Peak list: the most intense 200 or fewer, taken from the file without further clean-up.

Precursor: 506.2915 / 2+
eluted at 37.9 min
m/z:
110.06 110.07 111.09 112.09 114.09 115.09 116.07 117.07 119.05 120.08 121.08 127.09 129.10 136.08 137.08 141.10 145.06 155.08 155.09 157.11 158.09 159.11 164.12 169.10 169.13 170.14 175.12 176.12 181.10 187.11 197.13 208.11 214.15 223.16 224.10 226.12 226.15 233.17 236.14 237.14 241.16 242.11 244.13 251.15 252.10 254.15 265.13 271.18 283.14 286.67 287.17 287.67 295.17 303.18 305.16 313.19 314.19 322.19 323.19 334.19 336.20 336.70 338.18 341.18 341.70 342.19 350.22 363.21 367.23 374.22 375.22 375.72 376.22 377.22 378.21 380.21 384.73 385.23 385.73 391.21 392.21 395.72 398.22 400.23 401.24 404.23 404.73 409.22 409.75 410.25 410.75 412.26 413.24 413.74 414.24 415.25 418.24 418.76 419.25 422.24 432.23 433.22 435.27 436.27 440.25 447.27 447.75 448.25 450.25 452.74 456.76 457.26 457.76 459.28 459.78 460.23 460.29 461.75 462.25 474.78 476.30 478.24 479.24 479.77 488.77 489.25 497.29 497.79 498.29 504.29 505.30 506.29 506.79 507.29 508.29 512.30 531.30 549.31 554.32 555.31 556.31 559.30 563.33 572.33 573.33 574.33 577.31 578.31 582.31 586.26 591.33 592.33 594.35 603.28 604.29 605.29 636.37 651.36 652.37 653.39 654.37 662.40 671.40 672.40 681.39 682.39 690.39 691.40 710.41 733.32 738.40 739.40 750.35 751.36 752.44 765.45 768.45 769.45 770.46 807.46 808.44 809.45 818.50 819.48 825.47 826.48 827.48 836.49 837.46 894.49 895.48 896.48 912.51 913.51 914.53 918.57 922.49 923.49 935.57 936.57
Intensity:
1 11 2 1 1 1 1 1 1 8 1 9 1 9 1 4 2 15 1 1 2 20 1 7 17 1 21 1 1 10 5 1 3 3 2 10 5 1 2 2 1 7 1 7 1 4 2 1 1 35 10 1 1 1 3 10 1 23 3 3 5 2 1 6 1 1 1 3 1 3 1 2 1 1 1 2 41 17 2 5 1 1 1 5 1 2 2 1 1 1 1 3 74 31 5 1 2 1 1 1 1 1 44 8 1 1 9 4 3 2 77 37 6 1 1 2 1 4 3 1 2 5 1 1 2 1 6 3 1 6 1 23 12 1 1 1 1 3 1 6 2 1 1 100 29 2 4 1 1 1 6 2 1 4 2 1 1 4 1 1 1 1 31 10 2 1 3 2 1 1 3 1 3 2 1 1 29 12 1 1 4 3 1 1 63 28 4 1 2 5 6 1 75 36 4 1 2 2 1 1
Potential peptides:
- VSGPVHLFR (confidence 0.99)
Modified residues: none | Error: +2.3 ppm | Matched intensity: 88% | Cleavages seen: 8 of 8 | From protein: N-acetylglucosamine-1-phosphotransferase subunit gamma (GNPTG, Q9UJJ9) | Location: 58-66 | Organism: Homo sapiens | Observed mass: 1010.568 Da | Order not fixed by the main ion series: none
What each peak is: y4 at 572.33; y8^2 at 456.76; y8 at 912.51; y7^2 at 413.24; y7 at 825.47; y3 at 435.27; y6^2 at 384.73; y8^2 iso1 at 457.26; y8 iso1 at 913.51; y4^2 at 286.67; y7^2 iso1 at 413.74; y5 at 671.40; y4 iso1 at 573.33; y6 at 768.45; y7 iso1 at 826.48; precursor^2 at 506.29; y2 at 322.19; y1 at 175.12; a2 at 159.11; y6^2 iso1 at 385.23; int(PV-CO) at 169.13; int(GP) at 155.08; precursor^2 iso1 at 506.79; y6 iso1 at 769.45; immonium H at 110.07; y4^2 iso1 at 287.17; b2 at 187.11; y5 iso1 at 672.40; a4 at 313.19; b3-H2O at 226.12; y8-H2O^2 at 447.75; int(GP-CO) at 127.09; immonium F at 120.08; y3 iso1 at 436.27; int(SGP) at 242.11; int(HL) at 251.15; b2-H2O at 169.10; y8-NH3 at 895.48; b4 at 341.18; y4-NH3 at 555.31; precursor-H2O^2 at 497.29; y8^2 iso2 at 457.76; y8-H2O at 894.49; int(GPVH) at 391.21; y5^2 at 336.20; y7^2 iso2 at 414.24; int(PV) at 197.13; y7-NH3 at 808.44; y7 iso2 at 827.48; int(GPV) at 254.15; y8-H2O^2 iso1 at 448.25; b6 at 577.31; int(HL-CO) at 223.16; a5 at 412.26; precursor-H2O^2 iso1 at 497.79; y2 iso1 at 323.19; y7-NH3 iso1 at 809.45; b7 at 690.39; int(PVH) at 334.19; y2-NH3 at 305.16; a6 at 549.31; y1-NH3 at 158.09; y6^2 iso2 at 385.73; int(SG) at 145.06; int(VH) at 237.14; y5^2 iso1 at 336.70; y4-NH3 iso1 at 556.31; y4 iso2 at 574.33; y7-NH3^2 at 404.73; y3-NH3 at 418.24; int(SGP-H2O) at 224.10; b8 at 837.46; b7 iso1 at 691.40; precursor^2 iso2 at 507.29; b6-H2O at 559.30; b5-H2O at 422.24; b5 at 440.25; a4 iso1 at 314.19; immonium F iso1 at 121.08; int(PV-CO) iso1 at 170.14; y5-NH3 at 654.37; immonium R-NH3 at 112.09; y1 iso1 at 176.12; int(HLF) at 398.22; int(GPVH) iso1 at 392.21; y4-H2O at 554.32; int(PVHL) at 447.27; int(SG-CO) at 117.07; y6 iso2 at 770.46; precursor-H2O^2 iso2 at 498.29; b4 iso1 at 342.19; int(VHL) at 350.22; b3 at 244.13; y4^2 iso2 at 287.67; y1-H2O at 157.11

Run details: Organism of origin: Homo sapiens. Peptides were fragmented with HCD.